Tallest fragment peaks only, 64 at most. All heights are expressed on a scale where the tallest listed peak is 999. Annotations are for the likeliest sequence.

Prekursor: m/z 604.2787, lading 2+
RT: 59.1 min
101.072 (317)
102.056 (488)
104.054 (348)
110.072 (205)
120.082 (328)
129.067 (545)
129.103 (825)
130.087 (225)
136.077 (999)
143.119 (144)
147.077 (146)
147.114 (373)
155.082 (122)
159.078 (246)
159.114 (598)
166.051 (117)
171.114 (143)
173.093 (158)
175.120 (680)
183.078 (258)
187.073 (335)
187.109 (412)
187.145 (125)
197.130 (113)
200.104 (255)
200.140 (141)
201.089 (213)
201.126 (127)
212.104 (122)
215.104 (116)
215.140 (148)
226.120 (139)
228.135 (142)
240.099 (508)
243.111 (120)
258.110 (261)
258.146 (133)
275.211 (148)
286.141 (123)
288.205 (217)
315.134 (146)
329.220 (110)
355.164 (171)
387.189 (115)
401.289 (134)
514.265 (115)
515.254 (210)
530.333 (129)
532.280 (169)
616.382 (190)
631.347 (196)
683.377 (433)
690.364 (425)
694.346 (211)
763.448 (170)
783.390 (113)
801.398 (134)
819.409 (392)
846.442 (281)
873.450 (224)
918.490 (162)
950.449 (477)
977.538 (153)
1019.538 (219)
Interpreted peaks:
175.12	y1
240.10	b2-H2O
102.06	a1
950.45	y7
690.36	y5
819.41	y6
104.05	imm M
101.07	imm Q
258.11	b2
288.21	y2
801.40	y6-H2O
401.29	y3
530.33	y4
Peptide candidates:
#1 EQMEC(+57.02)ELIR | very strong
Mods: carbamidomethylation on C5; Monoisotopic mass: 1206.5373 Da; Share of listed intensity explained: 28%; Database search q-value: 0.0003; Protein: dynamin GTPase (DNM1, A0A1D8PKC9); Protein's organism: Candida albicans; Order not shown by the fragments: E1-Q2

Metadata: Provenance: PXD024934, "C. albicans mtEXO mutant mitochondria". Sample organism: Candida albicans. Recorded for this sample: material: isolated mitochondria; extract: FASP trypsin digest. The protease here was trypsin. Instrument used: LTQ Orbitrap Elite. Fragmentation used: HCD.